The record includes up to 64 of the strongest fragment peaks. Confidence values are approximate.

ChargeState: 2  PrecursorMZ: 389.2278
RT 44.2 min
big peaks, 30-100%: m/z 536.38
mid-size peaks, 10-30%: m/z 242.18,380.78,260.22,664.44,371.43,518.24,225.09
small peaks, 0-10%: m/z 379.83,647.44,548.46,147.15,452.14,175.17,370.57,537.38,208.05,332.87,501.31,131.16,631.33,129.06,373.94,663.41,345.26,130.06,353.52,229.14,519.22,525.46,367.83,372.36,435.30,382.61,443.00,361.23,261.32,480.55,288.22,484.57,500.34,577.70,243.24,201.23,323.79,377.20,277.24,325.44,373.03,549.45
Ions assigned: 129.06 = y1-H2O, 147.15 = y1, 242.18 = y2-H2O, 260.22 = y2, 518.24 = b5, 519.22 = b5 isotope, 631.33 = b6
Best candidate: EALGFIK 0.85
Modified residues: none
Elemental formula: C37H60N8O10
Theoretical neutral mass: 776.4432 Da
Mass error: -2.8 ppm
Share of listed intensity explained: 24%
Backbone bonds with an ion: 2 of 6
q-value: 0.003
Organism: Bacteroides thetaiotaomicron
Order not shown by the fragments: E1-F5

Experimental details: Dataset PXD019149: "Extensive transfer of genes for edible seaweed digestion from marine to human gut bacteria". The sample was taken from Bacteroides thetaiotaomicron. Experimental condition: strain: 3731. Proteins were proteolysed with trypsin. The measurements used LTQ Orbitrap Classic as the mass spectrometer and CID for fragmentation. Fragments were measured at unit resolution, so match them within 0.5 m/z.